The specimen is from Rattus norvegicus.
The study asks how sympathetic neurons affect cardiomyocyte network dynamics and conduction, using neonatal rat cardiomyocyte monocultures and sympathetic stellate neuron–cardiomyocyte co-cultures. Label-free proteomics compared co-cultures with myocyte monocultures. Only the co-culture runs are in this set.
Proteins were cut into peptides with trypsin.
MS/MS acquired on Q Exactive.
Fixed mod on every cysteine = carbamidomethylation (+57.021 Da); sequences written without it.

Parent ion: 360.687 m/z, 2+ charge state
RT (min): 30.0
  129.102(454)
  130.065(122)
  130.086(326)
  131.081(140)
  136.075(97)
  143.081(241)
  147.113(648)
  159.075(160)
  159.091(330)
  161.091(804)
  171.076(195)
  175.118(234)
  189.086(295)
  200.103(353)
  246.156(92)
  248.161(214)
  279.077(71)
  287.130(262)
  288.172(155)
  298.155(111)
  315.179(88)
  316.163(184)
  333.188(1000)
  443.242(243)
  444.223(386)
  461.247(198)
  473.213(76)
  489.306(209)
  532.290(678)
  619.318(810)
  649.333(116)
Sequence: TSASQAR (0.70); else TSAQSAR (0.20)
The peaks leave doubt about the order of one residue pair.
Fragment assignments (top candidate): 131.08 -> int(SA-CO) | 159.08 -> int(SA) | 161.09 -> a2+ | 171.08 -> b2-H2O+ | 175.12 -> y1+ | 189.09 -> b2+ | 200.10 -> int(QA) | 246.16 -> y2+ | 443.24 -> y4-H2O+ | 444.22 -> y4-NH3+ | 461.25 -> y4+ | 532.29 -> y5+ | 619.32 -> y6+